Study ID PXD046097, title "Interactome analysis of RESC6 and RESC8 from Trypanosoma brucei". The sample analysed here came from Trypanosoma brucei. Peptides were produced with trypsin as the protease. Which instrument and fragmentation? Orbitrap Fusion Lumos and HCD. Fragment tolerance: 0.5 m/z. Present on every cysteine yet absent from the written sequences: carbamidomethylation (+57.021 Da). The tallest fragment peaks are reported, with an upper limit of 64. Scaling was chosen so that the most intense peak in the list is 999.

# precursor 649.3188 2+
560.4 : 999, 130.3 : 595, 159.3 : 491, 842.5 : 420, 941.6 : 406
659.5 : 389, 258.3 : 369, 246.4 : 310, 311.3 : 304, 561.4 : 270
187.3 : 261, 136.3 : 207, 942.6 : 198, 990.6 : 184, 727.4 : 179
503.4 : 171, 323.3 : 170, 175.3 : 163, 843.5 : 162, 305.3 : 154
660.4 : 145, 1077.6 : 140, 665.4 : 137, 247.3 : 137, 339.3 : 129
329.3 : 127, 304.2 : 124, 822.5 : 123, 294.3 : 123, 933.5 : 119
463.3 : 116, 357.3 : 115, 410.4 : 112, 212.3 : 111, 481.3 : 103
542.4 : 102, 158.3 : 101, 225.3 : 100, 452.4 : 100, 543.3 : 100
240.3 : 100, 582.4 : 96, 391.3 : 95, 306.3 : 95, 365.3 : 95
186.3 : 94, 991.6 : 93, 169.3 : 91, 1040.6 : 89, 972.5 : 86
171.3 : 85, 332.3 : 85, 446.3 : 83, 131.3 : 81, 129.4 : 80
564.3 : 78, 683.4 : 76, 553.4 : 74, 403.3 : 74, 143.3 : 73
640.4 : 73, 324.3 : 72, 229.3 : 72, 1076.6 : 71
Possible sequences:
  EGAVVDSSTSAFK - 0.99
Modifications: none | Molecular formula: C55H88N14O22 | Mass error: +2.5 ppm | Backbone bonds with an ion: 8 of 12 | Residues whose order the peaks leave open: E1-G2, S7-T9, F12-K13
Peaks accounted for: 159.3 -> a2; 187.3 -> b2; 240.3 -> b3-H2O; 258.3 -> b3; 294.3 -> y2; 329.3 -> a4; 339.3 -> b4-H2O; 357.3 -> b4; 365.3 -> y3; 452.4 -> y4; 727.4 -> y7; 842.5 -> y8; 843.5 -> y8 isotope; 933.5 -> b10; 941.6 -> y9; 942.6 -> y9 isotope; 1040.6 -> y10